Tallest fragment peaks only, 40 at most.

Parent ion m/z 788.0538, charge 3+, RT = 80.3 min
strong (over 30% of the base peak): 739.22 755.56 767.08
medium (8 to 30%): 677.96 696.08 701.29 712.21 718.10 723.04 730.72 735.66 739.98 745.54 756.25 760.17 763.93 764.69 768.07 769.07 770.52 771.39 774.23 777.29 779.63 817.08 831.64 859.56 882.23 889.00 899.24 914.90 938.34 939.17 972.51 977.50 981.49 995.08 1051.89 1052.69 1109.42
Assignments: {"y8": 859.56, "y9 +I": 972.51, "y14²⁺": 831.64, "b6": 701.29, "b8 +LY": 977.50, "b11²⁺ +HEM(+15.99)": 696.08, "b13²⁺ +IE": 817.08, "b17²⁺": 995.08, "y15²⁺ or b15²⁺": 889.00}
Leading candidate: (+27.99)-TREGNDLYHEM(+15.99)IESGVINLK, probability 35%; alternatively something else, probability 65%

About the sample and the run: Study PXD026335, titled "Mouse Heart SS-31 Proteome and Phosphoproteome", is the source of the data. The biological material was derived from Mus musculus. The sample: material: heart; extract: phosphopeptide enrichment (Fe-IMAC); method: LTQ Orbitrap Velos, CID ion trap MS/MS. Digestion enzyme: trypsin. Frag. method: CID. Low-resolution MS/MS; allow 0.5 m/z on fragment masses.